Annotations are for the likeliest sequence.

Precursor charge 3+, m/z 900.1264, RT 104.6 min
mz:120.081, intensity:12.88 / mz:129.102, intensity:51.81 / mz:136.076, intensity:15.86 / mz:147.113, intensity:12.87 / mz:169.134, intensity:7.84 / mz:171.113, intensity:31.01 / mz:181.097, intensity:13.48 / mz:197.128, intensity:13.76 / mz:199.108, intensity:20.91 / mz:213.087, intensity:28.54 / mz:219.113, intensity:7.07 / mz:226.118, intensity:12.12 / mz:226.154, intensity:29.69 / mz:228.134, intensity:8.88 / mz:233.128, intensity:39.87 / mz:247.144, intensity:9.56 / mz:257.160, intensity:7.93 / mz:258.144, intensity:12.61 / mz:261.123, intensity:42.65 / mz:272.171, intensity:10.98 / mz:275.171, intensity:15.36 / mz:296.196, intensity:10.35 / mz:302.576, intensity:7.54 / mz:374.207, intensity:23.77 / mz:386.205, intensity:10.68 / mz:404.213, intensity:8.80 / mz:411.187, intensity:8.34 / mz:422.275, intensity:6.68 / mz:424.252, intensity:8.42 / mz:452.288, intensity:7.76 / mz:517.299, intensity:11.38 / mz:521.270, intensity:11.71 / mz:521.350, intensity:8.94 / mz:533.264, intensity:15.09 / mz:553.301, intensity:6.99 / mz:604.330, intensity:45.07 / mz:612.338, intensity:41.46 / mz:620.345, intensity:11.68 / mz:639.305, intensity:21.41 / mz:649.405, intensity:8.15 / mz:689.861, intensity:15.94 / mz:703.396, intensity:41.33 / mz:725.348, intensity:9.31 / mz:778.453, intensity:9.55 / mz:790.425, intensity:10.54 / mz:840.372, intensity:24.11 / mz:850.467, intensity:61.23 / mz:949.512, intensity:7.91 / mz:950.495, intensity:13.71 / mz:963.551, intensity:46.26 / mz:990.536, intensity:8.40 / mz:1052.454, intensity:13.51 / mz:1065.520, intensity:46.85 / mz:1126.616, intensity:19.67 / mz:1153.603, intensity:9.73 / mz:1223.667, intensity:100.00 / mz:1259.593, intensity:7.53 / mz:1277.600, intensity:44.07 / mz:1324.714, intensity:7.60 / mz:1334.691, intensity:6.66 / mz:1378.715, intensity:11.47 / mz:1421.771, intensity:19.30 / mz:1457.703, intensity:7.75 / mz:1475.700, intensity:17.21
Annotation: y(1) (147.113); y(2) (275.171); y(3) (404.213); y(4) (517.299); y(5) (604.330); y(6) (703.396); y(7) (850.467); y(8) (963.551); y(9) (1126.616); y(10) (1223.667); y(10)^2+ (612.338); y(11) (1324.714); y(12) (1421.771); b(2) (226.154); b(4) (422.275); b(5) (521.350); b(6) (649.405); b(9) (950.495); b(10) (1065.520); b(10)^2+ (533.264); b(12) (1277.600); b(12)^2+ (639.305); b(14) (1475.700); y(1)-18 (129.102); y(2)-18 (257.160); y(2)-17 (258.144); y(3)-18 (386.205); b(12)-18 (1259.593); b(14)-18 (1457.703); PV-28 internal (169.134); PT-28 internal (171.113); PT-18 internal (181.097); PV internal (197.128); PT internal (199.108); DP internal (213.087); VQ internal (228.134); PY-28 internal (233.128); FV internal (247.144); PY internal (261.123); PVV internal (296.196); PYL internal (374.207); PDPT internal (411.187); PVVQ internal (424.252); PVVQE internal (553.301); PYLFV internal (620.345); immonium F (120.081); immonium Y (136.076)
Peptide: PKPVVQEGDDPDPTPYLFVSLEQK, probability 0.99
Precursor mass error: +1.3 ppm
Protein's organism: Tenebrio molitor
Order not fixed by the main ion series: P1-K2, P3-V4, E7-D9, P11-D12

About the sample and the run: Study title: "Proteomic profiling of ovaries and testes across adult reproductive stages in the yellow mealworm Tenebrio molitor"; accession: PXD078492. Species of origin: Tenebrio molitor. Recorded for this sample: material: ovary; time: 1 days post-eclosion. Cleavage enzyme: trypsin. Instrument: Q Exactive HF (fragmentation by HCD).